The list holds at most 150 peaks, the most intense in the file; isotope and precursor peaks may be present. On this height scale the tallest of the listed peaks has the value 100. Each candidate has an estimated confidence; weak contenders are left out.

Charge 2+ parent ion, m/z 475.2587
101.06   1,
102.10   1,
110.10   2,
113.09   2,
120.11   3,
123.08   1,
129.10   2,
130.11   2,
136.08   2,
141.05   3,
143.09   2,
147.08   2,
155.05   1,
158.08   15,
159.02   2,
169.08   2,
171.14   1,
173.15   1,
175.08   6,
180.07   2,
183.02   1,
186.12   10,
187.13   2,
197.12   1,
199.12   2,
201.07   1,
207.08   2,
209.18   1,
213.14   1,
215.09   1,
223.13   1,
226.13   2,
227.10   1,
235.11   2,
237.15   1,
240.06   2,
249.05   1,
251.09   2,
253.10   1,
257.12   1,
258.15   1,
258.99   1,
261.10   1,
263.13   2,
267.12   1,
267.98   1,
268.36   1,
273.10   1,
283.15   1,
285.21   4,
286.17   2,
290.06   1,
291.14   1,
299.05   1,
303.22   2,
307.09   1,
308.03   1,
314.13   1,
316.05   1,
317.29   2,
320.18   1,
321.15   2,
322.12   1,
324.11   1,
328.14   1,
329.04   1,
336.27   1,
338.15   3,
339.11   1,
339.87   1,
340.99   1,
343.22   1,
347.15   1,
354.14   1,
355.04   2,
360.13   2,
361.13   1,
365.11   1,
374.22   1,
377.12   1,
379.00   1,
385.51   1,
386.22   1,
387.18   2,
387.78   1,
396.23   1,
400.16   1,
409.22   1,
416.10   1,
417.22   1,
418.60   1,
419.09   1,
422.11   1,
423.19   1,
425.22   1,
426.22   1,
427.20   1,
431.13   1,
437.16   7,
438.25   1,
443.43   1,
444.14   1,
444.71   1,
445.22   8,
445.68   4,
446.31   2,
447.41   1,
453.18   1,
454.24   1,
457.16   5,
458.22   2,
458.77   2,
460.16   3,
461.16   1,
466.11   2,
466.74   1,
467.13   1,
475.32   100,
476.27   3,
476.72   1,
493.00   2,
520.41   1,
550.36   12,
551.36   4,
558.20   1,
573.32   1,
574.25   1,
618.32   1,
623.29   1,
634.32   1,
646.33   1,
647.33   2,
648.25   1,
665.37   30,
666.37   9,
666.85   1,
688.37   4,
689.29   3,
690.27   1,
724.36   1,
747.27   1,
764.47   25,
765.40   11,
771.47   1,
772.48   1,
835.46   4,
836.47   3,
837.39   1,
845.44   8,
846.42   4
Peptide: NAVDLVYR
How sure: 99%
Lower-ranked matches: none
Modified residues: none; Molecular formula: C42H68N12O13; Calculated monoisotopic mass: 948.5029 Da; Mass error: -0.0 ppm; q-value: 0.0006; Protein match: Laminin subunit alpha-1 (LAMA1, P25391)
Identified fragments: y5+ (665.37) | y6+ (764.47) | a2+ (158.08) | y4+ (550.36) | y6+ isotope (765.40) | b2+ (186.12) | y5+ isotope (666.37) | y3+ (437.16) | y1+ (175.08) | b3+ (285.21) | y7+ (835.46) | y4+ isotope (551.36) | y7+ isotope (836.47) | y2+ (338.15) | y5-H2O+ (647.33) | Imm-Y (136.08) | b2-NH3+ (169.08) | b3-H2O+ (267.12) | y3+ isotope (438.25) | a3+ (257.12) | b4+ (400.16) | y5-H2O+ isotope (648.25)

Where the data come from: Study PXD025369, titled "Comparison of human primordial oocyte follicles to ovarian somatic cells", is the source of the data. The sample under study is from Homo sapiens. The proteins were cleaved with trypsin. Recorded with HCD fragmentation (instrument: Orbitrap Eclipse). Fragments were measured at unit resolution, so match them within 0.5 m/z.